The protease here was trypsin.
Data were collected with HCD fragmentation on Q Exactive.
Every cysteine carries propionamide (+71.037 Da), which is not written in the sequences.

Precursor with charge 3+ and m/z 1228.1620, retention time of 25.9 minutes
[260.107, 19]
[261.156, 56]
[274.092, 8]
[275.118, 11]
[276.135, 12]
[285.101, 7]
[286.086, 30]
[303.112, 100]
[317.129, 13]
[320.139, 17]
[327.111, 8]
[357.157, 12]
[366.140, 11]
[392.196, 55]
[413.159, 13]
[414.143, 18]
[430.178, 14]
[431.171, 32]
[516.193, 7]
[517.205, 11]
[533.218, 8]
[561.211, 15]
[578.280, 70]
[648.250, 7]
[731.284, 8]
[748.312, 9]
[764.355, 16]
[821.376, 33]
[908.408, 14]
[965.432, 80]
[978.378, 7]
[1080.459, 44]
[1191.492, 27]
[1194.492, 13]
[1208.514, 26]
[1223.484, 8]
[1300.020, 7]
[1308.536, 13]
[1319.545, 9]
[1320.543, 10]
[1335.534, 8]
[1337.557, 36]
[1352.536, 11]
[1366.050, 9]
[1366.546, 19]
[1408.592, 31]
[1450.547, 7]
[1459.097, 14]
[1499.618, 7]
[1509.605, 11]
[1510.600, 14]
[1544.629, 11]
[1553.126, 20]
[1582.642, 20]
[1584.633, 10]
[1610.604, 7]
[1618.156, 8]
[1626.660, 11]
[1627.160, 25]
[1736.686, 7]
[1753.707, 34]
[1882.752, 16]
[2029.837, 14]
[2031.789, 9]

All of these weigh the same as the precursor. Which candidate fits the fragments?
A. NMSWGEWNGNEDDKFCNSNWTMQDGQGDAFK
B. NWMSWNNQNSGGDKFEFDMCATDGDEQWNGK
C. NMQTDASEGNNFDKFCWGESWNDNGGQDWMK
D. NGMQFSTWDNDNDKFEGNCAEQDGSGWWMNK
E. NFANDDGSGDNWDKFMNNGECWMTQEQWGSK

Answer: D

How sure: 0.99
Marked peaks:
ion	m/z
MQ internal	260.11
y2	261.16
a3	275.12
QF internal	276.14
b3-H2O	285.10
b3-NH3	286.09
b3	303.11
GMQ internal	317.13
y3	392.20
b4-H2O	413.16
b4-NH3	414.14
b4	431.17
TWDN internal	517.21
b5-NH3	561.21
y4	578.28
b6-NH3	648.25
b7-H2O	748.31
y5	764.36
y6	821.38
y7	908.41
y8	965.43
y9	1080.46
y10-NH3	1191.49
y10	1208.51
y22-NH3^2+	1300.02
y22^2+	1308.54
y11-H2O	1319.55
y11-NH3	1320.54
y11	1337.56
y23^2+	1366.05
y23^2+ iso1	1366.55
y12	1408.59
y25^2+	1509.61
y13	1582.64
y27-NH3^2+	1618.16
y27^2+	1626.66
y27^2+ iso1	1627.16
y15-NH3	1736.69
y15	1753.71
y16	1882.75